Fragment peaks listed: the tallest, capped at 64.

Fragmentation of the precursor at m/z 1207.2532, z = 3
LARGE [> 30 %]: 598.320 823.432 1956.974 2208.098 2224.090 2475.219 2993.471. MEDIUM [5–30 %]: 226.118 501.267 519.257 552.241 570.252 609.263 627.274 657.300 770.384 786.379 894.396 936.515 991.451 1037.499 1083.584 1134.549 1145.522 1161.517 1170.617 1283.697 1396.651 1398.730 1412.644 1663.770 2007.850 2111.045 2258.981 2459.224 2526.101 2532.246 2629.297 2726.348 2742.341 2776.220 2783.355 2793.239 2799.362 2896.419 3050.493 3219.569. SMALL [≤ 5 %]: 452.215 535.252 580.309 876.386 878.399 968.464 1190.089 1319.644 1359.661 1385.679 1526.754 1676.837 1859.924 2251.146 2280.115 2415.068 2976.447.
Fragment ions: 501.267 y4; 598.320 y5 +P; 823.432 y7 +PQ; 936.515 y8 +L; 1083.584 y9 +F; 1170.617 y10 +S; 1283.697 y11 +L; 1398.730 y12 +D; 1859.924 y17; 1956.974 y18 +P; 2111.045 y20 +PG; 2208.098 y21 +P; 2475.219 y24 +PP[Oxidation]G; 2532.246 y25 +G; 2629.297 y26 +P; 2726.348 y27 +P; 2783.355 y28 +G; 2896.419 y29 +P[Oxidation]; 2993.471 y30 +P; 3050.493 y31 +G; 570.252 b7; 627.274 b8 +G; 894.396 b11 +PP[Oxidation]G; 991.451 b12 +P; 1145.522 b14 +PG; 1412.644 b17 +PP[Oxidation]G; 1663.770 b20 +PPG; 580.309 y5-H2O; 2976.447 y30-NH3; 552.241 b7-H2O; 609.263 b8-H2O; 876.386 b11-H2O; 226.118 int PQ; 452.215 int PPQE; 519.257 int PP[Oxidation]GPPG
Candidate peptides: {"TGDAGPAGPP[Oxidation]GPPGPP[Oxidation]GPPGPPSGGYDLSFLPQPPQEK": 0.45, "TGDAGPAGPP[Oxidation]GPP[Oxidation]GPPGPPGPPSGGYDLSFLPQPPQEK": 0.10, "TGDAGPAGPP[Oxidation]GPPGPPGPP[Oxidation]GPPSGGYDLSFLPQPPQEK": 0.10}
Localization is not certain.

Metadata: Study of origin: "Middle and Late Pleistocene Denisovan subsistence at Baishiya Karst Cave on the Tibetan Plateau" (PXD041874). Bone powder (10-30 mg) extracted with ammonium bicarbonate at 65 °C and/or HCl demineralization, trypsin digestion, C18 ZipTip clean-up; EASY-nLC 1200, 77 min gradient, Orbitrap Exploris 480, data-dependent HCD MS/MS. Conditions of this sample: material: bone; setting: modern reference specimen. Protease: trypsin. The instrument was Orbitrap Exploris 480.